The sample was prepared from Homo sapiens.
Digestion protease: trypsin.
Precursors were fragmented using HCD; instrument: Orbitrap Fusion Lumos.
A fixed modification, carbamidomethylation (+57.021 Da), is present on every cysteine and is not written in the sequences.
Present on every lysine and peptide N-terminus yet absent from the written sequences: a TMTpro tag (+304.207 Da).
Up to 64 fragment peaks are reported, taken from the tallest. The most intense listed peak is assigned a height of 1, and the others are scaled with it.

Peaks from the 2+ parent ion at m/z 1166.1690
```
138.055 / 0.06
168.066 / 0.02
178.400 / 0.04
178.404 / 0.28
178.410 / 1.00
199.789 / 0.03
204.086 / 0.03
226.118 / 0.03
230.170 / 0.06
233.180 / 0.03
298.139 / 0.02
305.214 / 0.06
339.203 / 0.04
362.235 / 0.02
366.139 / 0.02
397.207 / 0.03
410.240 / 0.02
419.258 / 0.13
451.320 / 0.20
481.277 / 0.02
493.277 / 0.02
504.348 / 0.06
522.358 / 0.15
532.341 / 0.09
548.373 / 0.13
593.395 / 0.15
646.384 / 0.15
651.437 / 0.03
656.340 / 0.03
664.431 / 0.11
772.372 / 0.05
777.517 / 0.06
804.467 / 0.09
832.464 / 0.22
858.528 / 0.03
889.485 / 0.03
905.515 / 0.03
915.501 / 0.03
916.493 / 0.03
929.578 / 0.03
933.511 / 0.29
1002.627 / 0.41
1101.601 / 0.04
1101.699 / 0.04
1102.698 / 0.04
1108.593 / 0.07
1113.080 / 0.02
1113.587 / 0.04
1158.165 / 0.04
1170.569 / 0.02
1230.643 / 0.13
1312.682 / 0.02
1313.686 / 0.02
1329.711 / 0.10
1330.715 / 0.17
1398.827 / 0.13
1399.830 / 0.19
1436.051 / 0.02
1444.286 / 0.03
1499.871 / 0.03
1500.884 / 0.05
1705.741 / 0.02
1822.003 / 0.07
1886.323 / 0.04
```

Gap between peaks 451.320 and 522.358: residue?
They sit 71.038 apart, and that matches alanine (A) (residue mass 71.037).

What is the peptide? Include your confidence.
NLNWTPAEVPQLAAAK
Confidence: high

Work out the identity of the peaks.
| m/z | ion |
|---|---|
| 226.118 | int PQ |
| 298.139 | int PAE |
| 305.214 | cleaved tag |
| 339.203 | int PQL |
| 397.207 | int PAEV |
| 410.240 | int PQLA |
| 419.258 | b1 |
| 451.320 | y1 |
| 481.277 | int PQLAA |
| 504.348 | a2 |
| 522.358 | y2 |
| 532.341 | b2 |
| 593.395 | y3 |
| 646.384 | b3 |
| 664.431 | y4 |
| 777.517 | y5 |
| 804.467 | a4 |
| 832.464 | b4 |
| 905.515 | a5 |
| 915.501 | b5-H2O |
| 916.493 | b5-NH3 |
| 933.511 | b5 |
| 1002.627 | y7 |
| 1101.601 | b7 |
| 1101.699 | y8 |
| 1102.698 | y8 isotope |
| 1230.643 | b8 |
| 1312.682 | b9-NH3 |
| 1313.686 | b9-NH3 isotope |
| 1329.711 | b9 |
| 1398.827 | y11 |
| 1399.830 | y11 isotope |
| 1499.871 | y12 |

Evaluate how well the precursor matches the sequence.
Taking 1166.1695 as the calculated m/z, the error equals -0.4 ppm.

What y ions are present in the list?
y1, y2, y3, y4, y5, y7, y8, y11 and y12.

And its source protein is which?
PAX-interacting protein 1 (PAXIP1, Q6ZW49), residues 263 to 278.

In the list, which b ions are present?
b1, b2, b3, b4, b5, b7, b8 and b9.